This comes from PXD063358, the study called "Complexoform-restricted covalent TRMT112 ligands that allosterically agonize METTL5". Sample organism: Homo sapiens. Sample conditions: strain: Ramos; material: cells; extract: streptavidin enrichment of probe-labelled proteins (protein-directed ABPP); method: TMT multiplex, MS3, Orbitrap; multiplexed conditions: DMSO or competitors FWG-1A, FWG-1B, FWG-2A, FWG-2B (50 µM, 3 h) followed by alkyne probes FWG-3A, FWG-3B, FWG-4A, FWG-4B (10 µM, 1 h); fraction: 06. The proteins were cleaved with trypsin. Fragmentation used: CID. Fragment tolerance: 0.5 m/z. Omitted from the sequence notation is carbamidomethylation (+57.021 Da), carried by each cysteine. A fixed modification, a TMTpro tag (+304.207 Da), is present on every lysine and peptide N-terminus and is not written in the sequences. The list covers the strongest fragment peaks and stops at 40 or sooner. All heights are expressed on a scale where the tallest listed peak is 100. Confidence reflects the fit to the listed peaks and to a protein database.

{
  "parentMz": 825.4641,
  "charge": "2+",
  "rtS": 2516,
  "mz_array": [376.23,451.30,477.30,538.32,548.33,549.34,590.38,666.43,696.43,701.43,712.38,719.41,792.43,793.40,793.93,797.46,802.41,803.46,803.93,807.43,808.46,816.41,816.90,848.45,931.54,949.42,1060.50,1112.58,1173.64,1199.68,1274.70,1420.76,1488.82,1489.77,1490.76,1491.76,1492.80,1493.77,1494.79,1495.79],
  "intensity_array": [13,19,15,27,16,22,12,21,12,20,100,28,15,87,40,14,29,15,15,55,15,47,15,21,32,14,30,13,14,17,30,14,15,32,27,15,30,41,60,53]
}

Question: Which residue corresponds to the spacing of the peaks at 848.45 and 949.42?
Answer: The two peaks differ by 100.97; this matches threonine (T), residue mass 101.05.

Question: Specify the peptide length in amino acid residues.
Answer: 9 residues in total.

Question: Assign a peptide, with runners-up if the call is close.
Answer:
1. ATIEETYSK 99%

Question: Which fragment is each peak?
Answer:
m/z 451.30: y1
m/z 538.32: y2
m/z 701.43: y3
m/z 802.41: y4
m/z 931.54: y5
m/z 1060.50: y6
m/z 1173.64: y7
m/z 1274.70: y8
m/z 376.23: b1
m/z 477.30: b2
m/z 590.38: b3
m/z 719.41: b4
m/z 848.45: b5
m/z 949.42: b6
m/z 1112.58: b7
m/z 1199.68: b8
m/z 816.41: precursor-H2O²⁺
m/z 803.46: y4+i

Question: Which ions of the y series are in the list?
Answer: y1, y2, y3, y4, y5, y6, y7 and y8.

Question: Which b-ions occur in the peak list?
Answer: b1, b2, b3, b4, b5, b6, b7 and b8.

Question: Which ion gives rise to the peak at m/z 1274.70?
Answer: For m/z 1274.70, the assignment is y8: the last 8 residues (TIEETYSK), charge 1+.

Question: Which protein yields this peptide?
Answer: F-BAR domain only protein 1 (FCHO1, O14526), residues 41 to 49.